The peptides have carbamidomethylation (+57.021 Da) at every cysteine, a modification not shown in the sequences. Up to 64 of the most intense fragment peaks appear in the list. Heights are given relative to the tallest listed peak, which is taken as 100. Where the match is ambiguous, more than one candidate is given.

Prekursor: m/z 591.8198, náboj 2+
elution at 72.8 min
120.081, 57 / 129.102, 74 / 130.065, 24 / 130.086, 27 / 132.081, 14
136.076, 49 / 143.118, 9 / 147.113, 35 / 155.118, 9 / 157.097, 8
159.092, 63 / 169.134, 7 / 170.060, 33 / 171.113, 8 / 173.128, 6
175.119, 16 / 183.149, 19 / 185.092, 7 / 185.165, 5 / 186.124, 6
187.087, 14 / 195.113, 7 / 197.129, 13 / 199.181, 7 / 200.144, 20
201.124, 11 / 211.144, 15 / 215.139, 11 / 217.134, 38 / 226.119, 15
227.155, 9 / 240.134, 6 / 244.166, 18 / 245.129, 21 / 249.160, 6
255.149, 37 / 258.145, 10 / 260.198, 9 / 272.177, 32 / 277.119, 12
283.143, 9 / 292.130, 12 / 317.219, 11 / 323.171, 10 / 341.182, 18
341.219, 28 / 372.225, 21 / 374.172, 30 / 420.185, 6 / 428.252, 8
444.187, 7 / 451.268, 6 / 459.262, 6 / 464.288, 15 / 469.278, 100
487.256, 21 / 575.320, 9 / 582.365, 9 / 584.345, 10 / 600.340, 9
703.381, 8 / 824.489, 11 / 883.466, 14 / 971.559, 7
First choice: WLYQQFGIK
Confidence: 0.99
Other contenders: none
Modifications: none
Share of listed intensity explained: 34%
Order not fixed by the main ion series: W1-L2, Y3-Q5
Peak identities:
* 129.102 = y1-H2O
* 159.092 = immonium W
* 120.081 = immonium F
* 136.076 = immonium Y
* 147.113 = y1
* 272.177 = a2
* 130.086 = y1-NH3
* 464.288 = y4
* 883.466 = y7
* 317.219 = y3
* 260.198 = y2
* 575.320 = y5-NH3
* 703.381 = y6-NH3
Another precursor seems to contribute: IPFEILPPQK [z=2] - b2 211.144, y3 372.225, y4 469.278, b4 487.256, y5 582.365, b5 600.340, y7 824.489, y8 971.559

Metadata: Biological source: Treponema denticola ATCC 35405. Conditions of this sample: strain: ATCC 35405. The enzyme used for digestion was trypsin. Mass spectrometer Q Exactive, fragmentation HCD.